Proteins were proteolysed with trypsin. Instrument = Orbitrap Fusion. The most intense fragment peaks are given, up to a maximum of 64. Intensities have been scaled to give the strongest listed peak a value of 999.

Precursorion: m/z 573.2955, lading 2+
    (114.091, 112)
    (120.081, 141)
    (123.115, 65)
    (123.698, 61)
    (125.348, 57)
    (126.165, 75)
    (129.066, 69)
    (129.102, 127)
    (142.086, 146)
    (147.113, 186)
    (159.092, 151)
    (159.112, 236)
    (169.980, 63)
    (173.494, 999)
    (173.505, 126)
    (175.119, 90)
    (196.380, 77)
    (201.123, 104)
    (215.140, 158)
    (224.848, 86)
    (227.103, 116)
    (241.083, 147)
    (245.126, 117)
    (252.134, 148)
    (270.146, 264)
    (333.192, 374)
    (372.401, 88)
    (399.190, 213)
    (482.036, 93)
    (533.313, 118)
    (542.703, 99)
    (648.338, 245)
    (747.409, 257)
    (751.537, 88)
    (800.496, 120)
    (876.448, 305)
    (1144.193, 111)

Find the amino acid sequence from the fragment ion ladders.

Precursor (2+) at m/z 573.2955: neutral mass 1144.576 Da.

Take water plus a proton (19.018) as the start and read the y series from the C-terminus:
y1 147.113: +128.095 = K
y2 333.192: +186.079 = W
y4 533.313: +200.121 = a gap that fits L/I + S, or T + V (order open)
y5 648.338: +115.025 = D
y6 747.409: +99.071 = V
y7 876.448: +129.039 = E
Beyond the last y ion, up to the whole peptide (MH+): 269.14 = residues not identified by this step

b-ion series, N-terminus onward, starting at 1.007 (a proton):
b1 142.086: +141.079 = L/I with the terminal +27.99
b2 270.146: +128.060 = Q
b3 399.190: +129.044 = E

From these steps alone: [+27.9949]-LQEVD[gap 200.121]WK. L = Leu or Ile.

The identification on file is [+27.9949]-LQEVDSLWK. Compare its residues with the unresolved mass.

200.121 = SL (calculated 200.116)
The peptide's calculated mass is 1144.576 Da.

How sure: fairly high
Peaks accounted for: 114.09 (a1); 129.10 (y1-H2O); 142.09 (b1); 147.11 (y1); 159.09 (W immonium); 201.12 (SL internal); 252.13 (b2-H2O); 270.15 (b2); 333.19 (y2); 399.19 (b3); 533.31 (y4); 648.34 (y5); 747.41 (y6); 876.45 (y7)